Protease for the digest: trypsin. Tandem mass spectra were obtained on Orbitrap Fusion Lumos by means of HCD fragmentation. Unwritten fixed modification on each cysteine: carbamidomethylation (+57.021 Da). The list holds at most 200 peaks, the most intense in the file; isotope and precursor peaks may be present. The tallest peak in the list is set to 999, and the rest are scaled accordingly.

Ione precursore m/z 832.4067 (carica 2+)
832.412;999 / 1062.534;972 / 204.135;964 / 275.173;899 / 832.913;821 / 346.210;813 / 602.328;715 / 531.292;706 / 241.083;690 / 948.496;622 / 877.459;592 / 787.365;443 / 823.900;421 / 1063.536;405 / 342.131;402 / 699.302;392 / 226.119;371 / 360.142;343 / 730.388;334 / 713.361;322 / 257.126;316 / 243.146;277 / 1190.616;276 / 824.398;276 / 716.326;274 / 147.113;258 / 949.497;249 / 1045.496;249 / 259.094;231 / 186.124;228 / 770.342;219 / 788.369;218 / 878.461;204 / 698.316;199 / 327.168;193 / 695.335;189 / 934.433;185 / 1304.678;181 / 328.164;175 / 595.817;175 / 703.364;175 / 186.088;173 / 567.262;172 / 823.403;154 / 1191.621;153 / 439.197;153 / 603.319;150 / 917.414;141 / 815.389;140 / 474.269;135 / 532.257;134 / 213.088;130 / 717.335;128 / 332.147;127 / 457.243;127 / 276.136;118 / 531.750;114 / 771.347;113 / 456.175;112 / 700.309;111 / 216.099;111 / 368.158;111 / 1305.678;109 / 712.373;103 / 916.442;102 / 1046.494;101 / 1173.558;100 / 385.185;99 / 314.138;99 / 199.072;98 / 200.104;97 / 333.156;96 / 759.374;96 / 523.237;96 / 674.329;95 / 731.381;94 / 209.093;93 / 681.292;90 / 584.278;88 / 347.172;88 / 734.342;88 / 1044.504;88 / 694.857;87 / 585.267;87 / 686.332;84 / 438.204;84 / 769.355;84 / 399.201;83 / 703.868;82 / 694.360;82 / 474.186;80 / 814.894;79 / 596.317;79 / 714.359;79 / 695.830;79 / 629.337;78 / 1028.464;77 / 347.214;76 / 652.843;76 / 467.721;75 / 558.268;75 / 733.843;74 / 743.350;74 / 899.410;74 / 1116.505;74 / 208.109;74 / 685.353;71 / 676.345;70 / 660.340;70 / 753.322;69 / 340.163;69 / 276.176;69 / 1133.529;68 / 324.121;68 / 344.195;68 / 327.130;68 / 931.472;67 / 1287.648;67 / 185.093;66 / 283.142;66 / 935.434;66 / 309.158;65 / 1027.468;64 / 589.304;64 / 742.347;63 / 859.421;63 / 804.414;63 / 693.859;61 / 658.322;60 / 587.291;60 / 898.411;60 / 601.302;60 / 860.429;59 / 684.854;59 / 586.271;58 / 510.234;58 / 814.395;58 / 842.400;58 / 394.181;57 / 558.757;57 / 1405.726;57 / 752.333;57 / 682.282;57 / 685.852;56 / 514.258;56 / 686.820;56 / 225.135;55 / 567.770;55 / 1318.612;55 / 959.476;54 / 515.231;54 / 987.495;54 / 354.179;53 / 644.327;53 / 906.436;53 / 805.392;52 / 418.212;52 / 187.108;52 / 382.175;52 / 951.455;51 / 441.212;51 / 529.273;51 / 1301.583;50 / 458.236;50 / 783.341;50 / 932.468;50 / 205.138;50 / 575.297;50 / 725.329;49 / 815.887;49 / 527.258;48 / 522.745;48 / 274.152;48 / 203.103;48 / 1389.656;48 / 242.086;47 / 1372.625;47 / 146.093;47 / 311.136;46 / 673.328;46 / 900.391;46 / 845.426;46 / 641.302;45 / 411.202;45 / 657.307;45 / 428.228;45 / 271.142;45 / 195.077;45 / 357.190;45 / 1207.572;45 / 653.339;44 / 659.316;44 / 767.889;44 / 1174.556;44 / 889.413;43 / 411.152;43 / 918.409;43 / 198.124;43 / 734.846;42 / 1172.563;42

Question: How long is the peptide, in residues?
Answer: A total of 16 residues.

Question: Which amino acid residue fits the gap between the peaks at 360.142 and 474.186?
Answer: Peak-to-peak difference 114.044; matches asparagine (N), residue mass 114.043.

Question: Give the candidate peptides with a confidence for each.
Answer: [Acetyl]-SETNKNAFQAGQAAGK
Certainty: high

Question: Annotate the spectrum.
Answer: y1 147.113, int. NA 186.088, y2-H2O 186.124, y2-NH3 187.108, int. QA 200.104, y2 204.135, y2+i 205.138, int. TN 216.099, b2-H2O 241.083, b2-H2O+i 242.086, int. NK 243.146, int. QAG 257.126, b2 259.094, int. QAA 271.142, y3 275.173, int. FQ 276.136, y3+i 276.176, int. AGQA 328.164, a3 332.147, int. NAF 333.156, b3-H2O 342.131, int. TNK 344.195, y4 346.210, int. AFQ 347.172, y4+i 347.214, int. NKN 357.190, b3 360.142, int. QAGQ 385.185, int. AFQA 418.212, int. NKNA 428.228, b4-H2O 456.175, y5-NH3 457.243, int. TNKN 458.236, b8^2 467.721, b4 474.186, y5 474.269, y6-NH3 514.258, b9-H2O^2 522.745, b9-NH3^2 523.237, y6 531.292, b9^2 531.750, b9^2+i 532.257, b10-H2O^2 558.268, b10-NH3^2 558.757, b10^2 567.262, b5-H2O 584.278, y12^2 595.817, y12^2+i 596.317, y7 602.328, y13-NH3^2 644.327, y13^2 652.843, b13-NH3^2 686.820, y14-H2O^2 694.360, y14-NH3^2 694.857, b13^2 695.335, b13^2+i 695.830, b6-H2O 698.316, b6-NH3 699.302, b6-NH3+i 700.309, y14^2 703.364, y14^2+i 703.868, y8-NH3 713.361, y8-NH3+i 714.359, b6 716.326, b6+i 717.335, y8 730.388, y15-NH3^2 759.374, y15^2 767.889, b7-H2O 769.355, b7-NH3 770.342, b7-NH3+i 771.347, b7 787.365, b7+i 788.369, precursor-H2O^2 823.403, precursor-NH3^2 823.900, precursor-NH3^2+i 824.398, precursor^2 832.412, precursor^2+i 832.913, y9 877.459, y9+i 878.461, a8 906.436, b8-NH3 917.414, y10-NH3 931.472, y10-NH3+i 932.468, b8 934.433, b8+i 935.434, y10 948.496, y10+i 949.497, y11 1062.534, y11+i 1063.536, b10-NH3 1116.505, b10 1133.529, y13-NH3 1287.648, b12-NH3 1301.583, y13 1304.678, y13+i 1305.678, b12 1318.612, b13-NH3 1372.625, b13 1389.656, y14 1405.726